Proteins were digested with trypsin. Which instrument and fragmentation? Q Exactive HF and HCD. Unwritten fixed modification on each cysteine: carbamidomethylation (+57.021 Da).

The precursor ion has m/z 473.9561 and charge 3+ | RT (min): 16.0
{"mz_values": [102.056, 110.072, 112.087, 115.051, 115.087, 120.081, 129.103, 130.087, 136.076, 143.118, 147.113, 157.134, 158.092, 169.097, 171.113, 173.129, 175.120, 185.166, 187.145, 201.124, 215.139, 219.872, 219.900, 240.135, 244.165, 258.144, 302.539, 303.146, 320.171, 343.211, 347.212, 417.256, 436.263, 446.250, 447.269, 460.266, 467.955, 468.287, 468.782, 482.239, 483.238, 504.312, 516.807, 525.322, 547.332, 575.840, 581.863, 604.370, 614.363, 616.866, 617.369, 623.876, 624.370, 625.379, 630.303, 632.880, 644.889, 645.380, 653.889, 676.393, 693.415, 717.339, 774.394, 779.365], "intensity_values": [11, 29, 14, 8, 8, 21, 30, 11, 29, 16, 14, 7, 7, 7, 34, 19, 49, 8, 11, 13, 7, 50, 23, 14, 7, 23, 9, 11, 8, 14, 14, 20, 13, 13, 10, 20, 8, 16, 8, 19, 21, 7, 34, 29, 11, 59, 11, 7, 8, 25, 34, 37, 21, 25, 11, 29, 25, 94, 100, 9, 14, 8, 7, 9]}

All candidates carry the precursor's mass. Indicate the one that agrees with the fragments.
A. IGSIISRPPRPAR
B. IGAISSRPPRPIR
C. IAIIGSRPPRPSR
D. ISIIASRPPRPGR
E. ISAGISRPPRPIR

A, that is, IGSIISRPPRPAR. Count of matched b and y ions: 11 for A, 4 for B, 2 for C, 4 for D and 3 for E.

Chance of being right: 99%
Fragment assignments: y12++ 653.89, y12-NH3++ 645.38, y1 175.12, b2 171.11, y9-NH3++ 516.81, y11-NH3++ iso1 617.37, y9++ 525.32, y12-H2O++ 644.89, y11++ 625.38, y11-NH3++ 616.87, b3 258.14, y11+++ 417.26, y8-NH3++ 460.27, int(SI-CO) 173.13, a2 143.12, parent-NH3+++ 468.29, imm. R-NH3 112.09, b3-H2O 240.14, y6 693.42, y6++ 347.21, y3 343.21, y12+++ 436.26, int(SI) 201.12, y10++ 581.86, y6-NH3 676.39, parent-H2O+++ 467.96, y8++ 468.78, int(PA) 169.10, y1-NH3 158.09